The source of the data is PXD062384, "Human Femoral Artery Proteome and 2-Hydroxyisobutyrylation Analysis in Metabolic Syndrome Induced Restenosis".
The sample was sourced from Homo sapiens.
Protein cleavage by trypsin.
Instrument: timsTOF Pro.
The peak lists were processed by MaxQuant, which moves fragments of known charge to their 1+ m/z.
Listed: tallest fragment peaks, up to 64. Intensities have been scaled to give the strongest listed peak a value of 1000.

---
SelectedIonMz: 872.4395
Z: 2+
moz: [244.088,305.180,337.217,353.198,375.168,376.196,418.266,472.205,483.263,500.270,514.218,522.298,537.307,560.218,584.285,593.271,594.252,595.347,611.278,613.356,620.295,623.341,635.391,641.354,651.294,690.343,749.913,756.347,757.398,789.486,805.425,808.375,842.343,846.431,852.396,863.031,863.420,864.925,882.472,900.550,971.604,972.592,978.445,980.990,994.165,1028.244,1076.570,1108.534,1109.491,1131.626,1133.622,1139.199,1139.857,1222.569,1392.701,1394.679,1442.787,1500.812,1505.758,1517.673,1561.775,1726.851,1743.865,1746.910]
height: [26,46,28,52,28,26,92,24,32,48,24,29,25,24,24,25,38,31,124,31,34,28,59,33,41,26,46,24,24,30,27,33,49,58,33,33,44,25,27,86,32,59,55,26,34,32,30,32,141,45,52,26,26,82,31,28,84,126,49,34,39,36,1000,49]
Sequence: THLGLIMDGWNSMIR (highly likely)
Modified residues: none
Theoretical neutral mass: 1742.8596 Da
Mass error: +2.8 ppm
Organism: Homo sapiens
Precursor neutral mass: 1742.864 Da
Assigned peaks: 522.298 [b_5], 611.278 [b_11-NH3++], 635.391 [b_6], 863.420 [y_7], 978.445 [y_8], 1109.491 [y_9], 1222.569 [y_10], 1392.701 [y_12], 1505.758 [y_13], 1743.865 [precursor]